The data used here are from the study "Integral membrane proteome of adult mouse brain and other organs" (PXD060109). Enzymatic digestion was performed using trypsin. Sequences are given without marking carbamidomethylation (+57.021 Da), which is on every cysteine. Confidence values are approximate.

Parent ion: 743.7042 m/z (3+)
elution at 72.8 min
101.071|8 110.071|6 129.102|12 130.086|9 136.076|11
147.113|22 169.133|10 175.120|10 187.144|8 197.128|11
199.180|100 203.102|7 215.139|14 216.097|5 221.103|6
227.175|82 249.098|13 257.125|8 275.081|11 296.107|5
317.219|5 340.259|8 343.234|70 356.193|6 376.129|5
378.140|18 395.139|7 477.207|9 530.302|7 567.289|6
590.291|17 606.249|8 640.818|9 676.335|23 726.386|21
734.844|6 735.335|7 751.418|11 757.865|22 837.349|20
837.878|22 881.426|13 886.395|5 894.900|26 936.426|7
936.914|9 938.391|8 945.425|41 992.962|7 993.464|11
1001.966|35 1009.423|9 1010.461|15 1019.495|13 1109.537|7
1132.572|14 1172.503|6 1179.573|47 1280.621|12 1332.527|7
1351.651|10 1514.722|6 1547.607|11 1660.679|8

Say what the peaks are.
y1 = 147.11, y3 = 343.23, y6 = 751.42, y10 = 1179.57, y10(2+) = 590.29, y11 = 1280.62, y11(2+) = 640.82, y12 = 1351.65, y12(2+) = 676.34, y13 = 1514.72, y13(2+) = 757.87, y14(2+) = 837.88, y15(2+) = 894.90, y16(2+) = 945.43, y17(2+) = 1001.97, b2 = 227.18, b3 = 340.26, y1-H2O = 129.10, y1-NH3 = 130.09, y15-NH3(2+) = 886.40, y16-H2O(2+) = 936.43, y16-NH3(2+) = 936.91, y17-H2O(2+) = 992.96, a2 = 199.18, int PV-CO = 169.13, int LT-CO = 187.14, int PV = 197.13, int LT = 215.14, int TN = 216.10, int NC = 275.08, int TNC = 376.13, int CYA = 395.14, imm H = 110.07, imm Y = 136.08, y17-H2O(2+)+i = 993.46

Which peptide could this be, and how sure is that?
LLLTNCYATPSEDRHDPVK
Confidence in the match: high, 99%